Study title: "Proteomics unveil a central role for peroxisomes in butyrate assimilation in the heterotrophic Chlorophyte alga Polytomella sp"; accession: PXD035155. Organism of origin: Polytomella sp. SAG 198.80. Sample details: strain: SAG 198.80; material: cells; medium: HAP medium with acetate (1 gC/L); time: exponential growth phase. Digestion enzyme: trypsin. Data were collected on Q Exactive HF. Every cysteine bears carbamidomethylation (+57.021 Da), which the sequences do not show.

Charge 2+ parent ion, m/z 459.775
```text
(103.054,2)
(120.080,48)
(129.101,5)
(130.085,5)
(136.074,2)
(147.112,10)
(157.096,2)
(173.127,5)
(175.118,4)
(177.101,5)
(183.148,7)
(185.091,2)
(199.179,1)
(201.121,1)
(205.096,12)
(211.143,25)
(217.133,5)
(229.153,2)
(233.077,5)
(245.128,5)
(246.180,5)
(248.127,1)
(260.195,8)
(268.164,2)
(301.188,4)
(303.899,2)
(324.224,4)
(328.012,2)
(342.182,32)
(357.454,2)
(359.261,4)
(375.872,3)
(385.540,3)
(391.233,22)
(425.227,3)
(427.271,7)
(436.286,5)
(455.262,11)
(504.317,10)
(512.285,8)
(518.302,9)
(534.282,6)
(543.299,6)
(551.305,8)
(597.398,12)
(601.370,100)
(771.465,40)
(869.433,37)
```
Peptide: FGLPLMLK
Est. probability: 99%
Mods: none
Observed mass: 917.535 Da
Residues whose order the peaks leave open: F1-G2
Annotation:
```text
(103.054,2) [unassigned]
(120.080,48) [immonium F]
(129.101,5) [y1-18]
(130.085,5) [y1-17]
(136.074,2) [unassigned]
(147.112,10) [y1]
(157.096,2) [unassigned]
(173.127,5) [unassigned]
(175.118,4) [unassigned]
(177.101,5) [a2]
(183.148,7) [internal-LP-28]
(185.091,2) [unassigned]
(199.179,1) [unassigned]
(201.121,1) [unassigned]
(205.096,12) [b2]
(211.143,25) [internal-LP]
(217.133,5) [internal-LM-28]
(229.153,2) [unassigned]
(233.077,5) [unassigned]
(245.128,5) [internal-LM]
(246.180,5) [unassigned]
(248.127,1) [unassigned]
(260.195,8) [y2]
(268.164,2) [internal-GLP]
(301.188,4) [y5^2+]
(303.899,2) [unassigned]
(324.224,4) [internal-LPL]
(328.012,2) [unassigned]
(342.182,32) [internal-PLM]
(357.454,2) [unassigned]
(359.261,4) [unassigned]
(375.872,3) [unassigned]
(385.540,3) [unassigned]
(391.233,22) [y3]
(425.227,3) [unassigned]
(427.271,7) [unassigned]
(436.286,5) [unassigned]
(455.262,11) [internal-LPLM]
(504.317,10) [y4]
(512.285,8) [unassigned]
(518.302,9) [unassigned]
(534.282,6) [unassigned]
(543.299,6) [unassigned]
(551.305,8) [unassigned]
(597.398,12) [unassigned]
(601.370,100) [y5]
(771.465,40) [unassigned]
(869.433,37) [unassigned]
```